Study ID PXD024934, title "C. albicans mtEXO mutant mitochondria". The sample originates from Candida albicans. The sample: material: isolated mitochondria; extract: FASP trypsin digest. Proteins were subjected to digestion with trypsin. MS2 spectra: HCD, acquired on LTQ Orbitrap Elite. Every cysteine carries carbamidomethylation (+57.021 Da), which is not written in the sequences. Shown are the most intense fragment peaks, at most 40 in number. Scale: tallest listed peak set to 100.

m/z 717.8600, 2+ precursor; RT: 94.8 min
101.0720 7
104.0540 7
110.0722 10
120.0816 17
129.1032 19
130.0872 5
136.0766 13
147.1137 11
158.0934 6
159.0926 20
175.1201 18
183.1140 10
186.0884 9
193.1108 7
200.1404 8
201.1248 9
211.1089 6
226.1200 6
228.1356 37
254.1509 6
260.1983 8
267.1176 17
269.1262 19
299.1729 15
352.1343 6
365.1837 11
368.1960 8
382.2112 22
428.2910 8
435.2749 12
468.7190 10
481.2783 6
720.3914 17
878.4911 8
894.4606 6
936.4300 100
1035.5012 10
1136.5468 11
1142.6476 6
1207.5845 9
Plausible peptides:
1. LNATVPCEDLFR (prob. 0.99)
PTMs: only the fixed ones
Backbone bonds with an ion: 6 of 11
From protein: Protein kinase (ABC1, A0A1D8PCI9)
Location: 548-559
Taxon: Candida albicans
Peak identities:
101.0720 7 ?
104.0540 7 ?
110.0722 10 ?
120.0816 17 immonium F
129.1032 19 ?
130.0872 5 ?
136.0766 13 ?
147.1137 11 ?
158.0934 6 y1-NH3
159.0926 20 ?
175.1201 18 y1
183.1140 10 internal TV-H2O
186.0884 9 internal NA
193.1108 7 ?
200.1404 8 a2
201.1248 9 internal TV
211.1089 6 b2-NH3
226.1200 6 ?
228.1356 37 b2
254.1509 6 ?
260.1983 8 ?
267.1176 17 ?
269.1262 19 ?
299.1729 15 b3
352.1343 6 ?
365.1837 11 ?
368.1960 8 ?
382.2112 22 b4-H2O
428.2910 8 ?
435.2749 12 y3
468.7190 10 y7^2+
481.2783 6 b5-H2O
720.3914 17 ?
878.4911 8 ?
894.4606 6 ?
936.4300 100 y7
1035.5012 10 y8
1136.5468 11 y9
1142.6476 6 ?
1207.5845 9 y10